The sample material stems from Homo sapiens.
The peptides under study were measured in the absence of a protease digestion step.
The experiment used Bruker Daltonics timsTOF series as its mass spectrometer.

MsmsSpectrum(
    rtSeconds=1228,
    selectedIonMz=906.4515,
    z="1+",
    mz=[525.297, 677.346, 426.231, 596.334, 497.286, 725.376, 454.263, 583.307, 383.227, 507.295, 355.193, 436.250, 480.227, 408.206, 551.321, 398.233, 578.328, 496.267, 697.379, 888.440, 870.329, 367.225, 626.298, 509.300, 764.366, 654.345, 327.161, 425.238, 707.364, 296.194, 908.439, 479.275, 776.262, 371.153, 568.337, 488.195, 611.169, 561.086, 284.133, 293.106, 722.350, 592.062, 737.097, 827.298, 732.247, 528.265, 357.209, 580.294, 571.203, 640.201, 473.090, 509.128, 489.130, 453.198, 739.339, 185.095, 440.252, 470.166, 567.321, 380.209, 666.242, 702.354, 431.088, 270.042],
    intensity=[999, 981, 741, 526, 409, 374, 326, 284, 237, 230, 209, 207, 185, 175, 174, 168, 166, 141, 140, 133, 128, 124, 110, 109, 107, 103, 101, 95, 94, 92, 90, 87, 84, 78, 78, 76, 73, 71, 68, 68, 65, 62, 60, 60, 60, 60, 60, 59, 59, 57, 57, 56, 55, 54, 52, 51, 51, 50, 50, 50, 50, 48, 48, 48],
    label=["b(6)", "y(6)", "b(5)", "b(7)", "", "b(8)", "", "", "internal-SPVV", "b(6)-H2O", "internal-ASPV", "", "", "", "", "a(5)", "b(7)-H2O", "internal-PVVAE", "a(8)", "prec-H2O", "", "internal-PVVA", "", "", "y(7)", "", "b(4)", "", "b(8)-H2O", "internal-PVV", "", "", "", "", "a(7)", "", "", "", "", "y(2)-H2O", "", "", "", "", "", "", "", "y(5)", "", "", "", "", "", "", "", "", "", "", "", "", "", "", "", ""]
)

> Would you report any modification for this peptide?
No.

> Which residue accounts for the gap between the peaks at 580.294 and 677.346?
The step is 97.052; proline (P) has residue mass 97.053 and matches it.

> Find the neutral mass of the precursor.
By the relation M = (m/z − 1.00728) × 1, M is 905.444 Da.

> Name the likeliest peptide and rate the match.
* AASPVVAEY, 0.99

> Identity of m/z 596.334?
m/z 596.334 = b(7); the first 7 residues (AASPVVA), charge 1+.

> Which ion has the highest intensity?
m/z 525.297 is identified as b(6), representing the first 6 residues (AASPVV), charge 1+.